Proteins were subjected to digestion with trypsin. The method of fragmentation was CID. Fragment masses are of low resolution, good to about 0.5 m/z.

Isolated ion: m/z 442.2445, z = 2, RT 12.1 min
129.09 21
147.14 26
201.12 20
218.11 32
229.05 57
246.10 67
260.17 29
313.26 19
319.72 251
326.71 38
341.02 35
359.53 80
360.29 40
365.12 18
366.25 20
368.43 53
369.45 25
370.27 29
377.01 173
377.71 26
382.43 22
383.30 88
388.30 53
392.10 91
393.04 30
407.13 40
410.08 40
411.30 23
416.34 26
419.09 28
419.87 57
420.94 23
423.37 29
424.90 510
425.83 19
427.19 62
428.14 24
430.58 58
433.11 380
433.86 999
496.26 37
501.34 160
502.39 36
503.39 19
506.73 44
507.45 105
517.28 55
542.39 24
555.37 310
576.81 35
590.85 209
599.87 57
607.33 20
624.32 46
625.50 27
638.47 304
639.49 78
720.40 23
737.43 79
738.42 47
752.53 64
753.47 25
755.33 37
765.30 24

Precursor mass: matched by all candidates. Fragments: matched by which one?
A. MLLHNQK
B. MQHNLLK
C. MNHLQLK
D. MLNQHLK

C = MNHLQLK. Matches (b and y ions) = 7 for A, 7 for B, 14 for C and 10 for D.

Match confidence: 0.99
What each peak is: 147.14 (y1) | 218.11 (a2) | 229.05 (b2-NH3) | 246.10 (b2) | 260.17 (y2) | 319.72 (y5++) | 365.12 (b3-H2O) | 366.25 (b3-NH3) | 370.27 (y3-H2O) | 377.01 (y6++) | 383.30 (b3) | 388.30 (y3) | 433.11 (parent-H2O++) | 496.26 (b4) | 501.34 (y4) | 502.39 (y4 13C) | 607.33 (b5-NH3) | 624.32 (b5) | 638.47 (y5) | 639.49 (y5 13C) | 720.40 (b6-NH3) | 737.43 (b6) | 738.42 (b6 13C) | 752.53 (y6) | 753.47 (y6 13C)